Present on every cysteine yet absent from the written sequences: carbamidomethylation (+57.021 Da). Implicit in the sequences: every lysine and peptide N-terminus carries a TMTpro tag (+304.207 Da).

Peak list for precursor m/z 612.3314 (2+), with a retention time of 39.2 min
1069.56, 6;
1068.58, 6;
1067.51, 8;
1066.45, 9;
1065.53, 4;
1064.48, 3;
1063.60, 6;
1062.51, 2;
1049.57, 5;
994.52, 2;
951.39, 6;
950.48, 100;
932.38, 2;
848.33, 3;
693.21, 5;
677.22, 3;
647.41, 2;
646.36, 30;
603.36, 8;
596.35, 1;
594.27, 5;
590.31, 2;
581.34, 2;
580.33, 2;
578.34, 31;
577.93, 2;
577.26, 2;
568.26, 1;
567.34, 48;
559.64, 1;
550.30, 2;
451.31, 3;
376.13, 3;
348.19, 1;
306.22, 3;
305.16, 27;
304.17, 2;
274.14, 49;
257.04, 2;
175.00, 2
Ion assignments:
175.00  y1
274.14  y2
646.36  y6
848.33  y8
376.13  b1
578.34  b3
677.22  b4
950.48  b7
1049.57  b8
257.04  y2-NH3
932.38  b7-H2O
348.19  a1
550.30  a3
603.36  precursor-H2O^2
647.41  y6 isotope
951.39  b7 isotope
Proposed sequence: ASDVGTDVR (high, 99%)
Theoretical neutral mass: 1222.6478 Da | Precursor error: +0.3 ppm | Explained intensity: 62% | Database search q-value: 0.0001 | Neutral mass: 1222.648 Da | Order taken from the database: S2-D3, G5-D7

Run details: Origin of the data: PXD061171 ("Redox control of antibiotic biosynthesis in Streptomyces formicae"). Taxonomy: Streptomyces formicae. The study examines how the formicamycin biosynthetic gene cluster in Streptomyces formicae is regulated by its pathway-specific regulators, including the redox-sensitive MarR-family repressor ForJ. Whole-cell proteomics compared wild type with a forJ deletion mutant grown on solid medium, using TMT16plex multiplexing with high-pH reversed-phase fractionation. Experimental condition: material: whole-cell biomass; medium: SFM agar; time: 5 days growth. The digesting enzyme was trypsin. Fragment spectra were generated by CID and measured on Orbitrap Eclipse. Expect fragment mass errors of up to 0.5 m/z.